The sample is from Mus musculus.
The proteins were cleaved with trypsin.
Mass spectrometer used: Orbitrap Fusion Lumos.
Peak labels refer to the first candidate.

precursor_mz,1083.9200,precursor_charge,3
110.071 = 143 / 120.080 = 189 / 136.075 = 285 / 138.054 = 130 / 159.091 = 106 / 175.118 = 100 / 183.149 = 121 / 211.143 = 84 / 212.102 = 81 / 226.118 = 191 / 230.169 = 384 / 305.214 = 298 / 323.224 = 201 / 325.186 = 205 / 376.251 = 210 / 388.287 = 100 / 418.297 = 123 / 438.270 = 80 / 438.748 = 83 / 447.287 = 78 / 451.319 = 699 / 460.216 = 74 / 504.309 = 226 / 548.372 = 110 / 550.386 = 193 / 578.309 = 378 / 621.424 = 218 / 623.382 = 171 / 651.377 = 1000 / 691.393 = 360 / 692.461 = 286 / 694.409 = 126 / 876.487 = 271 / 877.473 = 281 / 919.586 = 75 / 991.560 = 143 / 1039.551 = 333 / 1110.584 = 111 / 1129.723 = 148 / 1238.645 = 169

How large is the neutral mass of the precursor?
In daltons, 3248.738, from (m/z − 1.00728) × 3.

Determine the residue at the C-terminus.
K, lysine.

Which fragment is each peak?
imm(F) at 120.080 | imm(Y) at 136.075 | PI-CO internal at 183.149 | PI internal at 211.143 | PQ internal at 226.118 | tag ion at 305.214 | PIN internal at 325.186 | b(1) at 376.251 | PINI internal at 438.270 | b(2) at 447.287 | y(1) at 451.319 | PQYA internal at 460.216 | b(3) at 504.309 | y(2) at 550.386 | y(3) at 621.424 | a(4) at 623.382 | b(4) at 651.377 | y(4) at 692.461 | y(10)-NH3 2+ at 694.409 | b(6) at 876.487 | y(6) at 919.586 | b(7) at 1039.551 | b(8) at 1110.584 | y(8) at 1129.723 | b(9) at 1238.645

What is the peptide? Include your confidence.
[+304.2071]-AAGFPQYAQLYEDSQFPINIAAVK[+304.2071]
Probability: 0.99